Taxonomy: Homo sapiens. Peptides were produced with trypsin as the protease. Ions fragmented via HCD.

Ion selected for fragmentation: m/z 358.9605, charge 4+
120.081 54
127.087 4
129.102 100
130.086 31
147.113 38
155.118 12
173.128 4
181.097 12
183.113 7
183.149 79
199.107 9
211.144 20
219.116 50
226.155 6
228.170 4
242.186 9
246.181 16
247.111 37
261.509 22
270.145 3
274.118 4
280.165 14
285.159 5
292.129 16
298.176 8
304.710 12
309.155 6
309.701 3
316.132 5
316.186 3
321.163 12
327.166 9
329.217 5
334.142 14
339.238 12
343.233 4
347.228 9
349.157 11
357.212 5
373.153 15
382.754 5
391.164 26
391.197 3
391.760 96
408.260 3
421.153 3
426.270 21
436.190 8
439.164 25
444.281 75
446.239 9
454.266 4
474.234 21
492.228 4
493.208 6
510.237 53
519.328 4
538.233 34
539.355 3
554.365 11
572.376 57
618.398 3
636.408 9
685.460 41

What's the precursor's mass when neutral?
By the relation M = (m/z − 1.00728) × 4, M is 1431.813 Da.

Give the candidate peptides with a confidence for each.
M(ox)VSGFIPLKPTVK
Confidence: 99%

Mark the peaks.
120.081 Imm-F; 129.102 y1-18; 130.086 y1-17; 147.113 y1; 181.097 internal PT-18; 183.113 b2-64; 183.149 internal IP-28; 199.107 internal PT; 211.144 internal IP; 219.116 a2; 226.155 internal KP; 228.170 y2-18; 242.186 internal LK; 246.181 y2; 247.111 b2; 261.509 y7^3+; 270.145 b3-64; 274.118 internal SGF-18; 280.165 internal PTV-18; 292.129 internal SGF; 298.176 internal PTV; 316.132 b3-18; 327.166 b4-64; 329.217 y3-18; 334.142 b3; 339.238 internal PLK; 343.233 y6^2+; 347.228 y3; 373.153 b4-18; 382.754 y7-18^2+; 391.164 b4; 391.197 internal VSGF; 391.760 y7^2+; 426.270 y4-18; 444.281 y4; 474.234 b5-64; 510.237 a5; 538.233 b5; 554.365 y5-18; 572.376 y5; 636.408 internal PLKPTV; 685.460 y6

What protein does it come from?
Pregnancy zone protein (PZP, P20742), residues 1391 to 1403; the same sequence is also encoded elsewhere (other genes: 1).

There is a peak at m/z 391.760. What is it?
m/z 391.760: y7^2+, the last 7 residues (PLKPTVK), charge 2+.